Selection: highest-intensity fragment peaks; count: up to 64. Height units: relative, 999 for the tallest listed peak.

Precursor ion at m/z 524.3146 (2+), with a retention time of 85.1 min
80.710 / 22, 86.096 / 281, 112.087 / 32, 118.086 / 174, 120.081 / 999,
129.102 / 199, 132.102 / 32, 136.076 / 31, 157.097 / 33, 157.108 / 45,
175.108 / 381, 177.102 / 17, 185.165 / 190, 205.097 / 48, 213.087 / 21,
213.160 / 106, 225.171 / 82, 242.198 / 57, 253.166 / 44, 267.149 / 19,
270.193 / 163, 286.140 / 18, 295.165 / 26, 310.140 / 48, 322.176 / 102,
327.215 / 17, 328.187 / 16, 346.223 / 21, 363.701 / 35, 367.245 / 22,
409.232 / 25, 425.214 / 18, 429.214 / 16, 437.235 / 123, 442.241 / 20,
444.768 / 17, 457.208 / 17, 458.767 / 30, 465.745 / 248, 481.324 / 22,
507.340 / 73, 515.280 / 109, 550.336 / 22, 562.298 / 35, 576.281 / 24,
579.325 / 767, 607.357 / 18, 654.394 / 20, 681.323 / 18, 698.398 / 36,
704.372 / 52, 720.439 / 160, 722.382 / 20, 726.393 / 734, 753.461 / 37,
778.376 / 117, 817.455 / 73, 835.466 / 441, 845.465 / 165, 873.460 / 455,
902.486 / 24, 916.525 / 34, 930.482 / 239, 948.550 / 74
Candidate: VLDGLRVYL
Certainty: 99%
Precursor mass error: +2.1 ppm
Cleavages seen: 7 of 8
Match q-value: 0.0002
From protein: Myotubularin-related protein 5 (SBF1, O95248)
Protein's organism: Homo sapiens
Residues whose order the peaks leave open: G4-L5
Fragment ions:
- 132.102: y1
- 295.165: y2
- 550.336: y4
- 720.439: y6
- 835.466: y7
- 948.550: y8
- 213.160: b2
- 328.187: b3
- 654.394: b6
- 753.461: b7
- 916.525: b8
- 458.767: b8(2+)
- 817.455: y7-H2O
- 409.232: y7-H2O(2+)
- 185.165: a2
- 286.140: int(LDG)
- 327.215: int(GLR)
- 442.241: int(DGLR)
- 86.096: immonium L/I
- 112.087: immonium R-NH3
- 136.076: immonium Y
Probably mixed in: RLPPDFFGV (2+, m/z 524.29): y1 118.086, y2 175.108, b2 270.193, y3 322.176, b3 367.245, b5 579.325, y6 681.323, b6 726.393, y7 778.376, b7 873.460, b8 930.482

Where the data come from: Species: Homo sapiens. Was there a digestion step? No, the peptides were measured without protease treatment. Fragment spectra were generated by HCD and measured on Orbitrap Fusion.